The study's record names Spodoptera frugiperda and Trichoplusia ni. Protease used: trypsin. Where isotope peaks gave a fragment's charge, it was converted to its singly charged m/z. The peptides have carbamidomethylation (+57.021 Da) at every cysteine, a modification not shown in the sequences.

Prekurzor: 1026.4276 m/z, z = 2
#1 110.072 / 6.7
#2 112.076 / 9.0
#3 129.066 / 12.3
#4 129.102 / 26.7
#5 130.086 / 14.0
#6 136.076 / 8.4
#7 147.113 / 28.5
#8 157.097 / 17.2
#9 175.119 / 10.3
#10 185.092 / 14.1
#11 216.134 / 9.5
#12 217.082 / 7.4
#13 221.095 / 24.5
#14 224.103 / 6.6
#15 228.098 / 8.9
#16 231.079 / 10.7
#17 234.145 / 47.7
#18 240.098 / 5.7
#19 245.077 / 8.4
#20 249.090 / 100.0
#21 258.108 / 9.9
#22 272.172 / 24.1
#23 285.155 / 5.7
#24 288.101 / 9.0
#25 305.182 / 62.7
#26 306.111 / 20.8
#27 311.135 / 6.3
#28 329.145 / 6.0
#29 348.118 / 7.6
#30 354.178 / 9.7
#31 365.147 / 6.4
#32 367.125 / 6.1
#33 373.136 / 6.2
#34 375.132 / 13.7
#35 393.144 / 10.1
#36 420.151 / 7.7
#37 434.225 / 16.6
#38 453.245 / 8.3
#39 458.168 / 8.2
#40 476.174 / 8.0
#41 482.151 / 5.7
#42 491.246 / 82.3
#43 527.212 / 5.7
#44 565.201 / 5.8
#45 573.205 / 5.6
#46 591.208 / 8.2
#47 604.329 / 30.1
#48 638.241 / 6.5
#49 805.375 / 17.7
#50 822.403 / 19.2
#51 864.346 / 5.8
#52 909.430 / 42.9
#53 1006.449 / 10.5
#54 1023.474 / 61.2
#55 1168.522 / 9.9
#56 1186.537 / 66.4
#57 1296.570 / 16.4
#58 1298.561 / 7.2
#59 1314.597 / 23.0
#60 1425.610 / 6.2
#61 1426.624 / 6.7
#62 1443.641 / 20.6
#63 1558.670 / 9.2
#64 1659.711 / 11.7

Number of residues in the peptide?
18 residues long.

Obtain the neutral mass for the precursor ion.
The expression (m/z − 1.00728) × 2 evaluates to 2050.841 Da.

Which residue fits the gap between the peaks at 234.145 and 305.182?
The residue matching the gap of 71.037 is alanine (A), residue mass 71.037.

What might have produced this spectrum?
1. M(+15.99)TGSTDEQYNSW(+31.99)LGEASK | probable

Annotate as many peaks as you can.
y1-H2O	129.102
y1-NH3	130.086
immonium Y	136.076
y1	147.113
b2-CH4SO	185.092
y2-H2O	216.134
internal TD	217.082
a2	221.095
b2-H2O	231.079
y2	234.145
internal EQ-H2O	240.098
internal DE	245.077
b2	249.090
internal EQ	258.108
b3-H2O	288.101
y3	305.182
b3	306.111
b4-CH4SO	329.145
a4	365.147
internal DEQ	373.136
b4-H2O	375.132
b4	393.144
internal NSW(+31.99)	420.151
y4	434.225
y5	491.246
b6-H2O	591.208
y6	604.329
y7-NH3	805.375
y7	822.403
y8	909.430
y9-NH3	1006.449
y9	1023.474
y10-H2O	1168.522
y10	1186.537
y11	1314.597
y12-NH3	1426.624
y12	1443.641
y13	1558.670
y14	1659.711

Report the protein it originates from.
3-oxoacyl-[acyl-carrier-protein] reductase FabG (LOC118264942, A0A9R0CYB6, Spodoptera frugiperda), residues 198 to 215 (not unique: other genes encoding it, 1).